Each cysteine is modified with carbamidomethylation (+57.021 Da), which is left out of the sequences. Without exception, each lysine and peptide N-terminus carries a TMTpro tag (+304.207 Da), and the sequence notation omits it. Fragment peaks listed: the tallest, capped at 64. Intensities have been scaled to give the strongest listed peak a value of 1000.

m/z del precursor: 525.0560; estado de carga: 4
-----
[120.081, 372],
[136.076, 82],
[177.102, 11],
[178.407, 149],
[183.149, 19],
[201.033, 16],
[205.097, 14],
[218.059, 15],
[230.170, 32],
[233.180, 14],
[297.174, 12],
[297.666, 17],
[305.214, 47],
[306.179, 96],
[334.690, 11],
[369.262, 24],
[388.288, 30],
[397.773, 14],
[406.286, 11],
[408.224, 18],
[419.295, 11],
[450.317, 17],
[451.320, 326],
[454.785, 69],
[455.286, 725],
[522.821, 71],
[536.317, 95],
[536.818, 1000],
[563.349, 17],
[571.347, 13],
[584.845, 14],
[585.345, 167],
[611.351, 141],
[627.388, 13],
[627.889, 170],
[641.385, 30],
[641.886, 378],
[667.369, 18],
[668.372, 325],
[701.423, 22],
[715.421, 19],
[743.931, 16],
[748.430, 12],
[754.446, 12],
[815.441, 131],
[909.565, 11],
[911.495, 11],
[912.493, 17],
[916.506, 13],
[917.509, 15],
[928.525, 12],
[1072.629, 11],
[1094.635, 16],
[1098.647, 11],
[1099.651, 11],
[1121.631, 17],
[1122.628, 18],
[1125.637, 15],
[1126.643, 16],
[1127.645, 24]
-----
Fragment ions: y1+ 451.320 | y2+ 611.351 | y2++ 306.179 | y3+ 668.372 | y3++ 334.690 | y4+ 815.441 | y4++ 408.224 | y5+ 928.525 | b1++ 369.262 | b2++ 397.773 | b3+ 909.565 | b3++ 455.286 | b4+ 1072.629 | b4++ 536.818 | b5++ 585.345 | b6++ 641.886 | b7++ 715.421 | b8++ 743.931 | y2-NH3++ 297.666 | y5-NH3+ 911.495 | int FG-CO 177.102 | int FG 205.097 | int GC 218.059 | Imm-F 120.081 | Imm-Y 136.076 | intact tag 305.214
ID: KGDYPLFGCK [99%]
Elemental formula: C78[13C]21H156N16[15N]6O24S
Calculated monoisotopic mass: 2096.1910 Da
Error: +1.8 ppm
Matched intensity: 79%
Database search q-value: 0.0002
Source protein: mRNA cap guanine-N(7) methyltransferase (RNMT, O43148)
Location: 348-357

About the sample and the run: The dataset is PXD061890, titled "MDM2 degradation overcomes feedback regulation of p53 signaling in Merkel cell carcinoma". The sample comes from Homo sapiens. Proteins were digested with trypsin. Acquired on Orbitrap Fusion Lumos with HCD.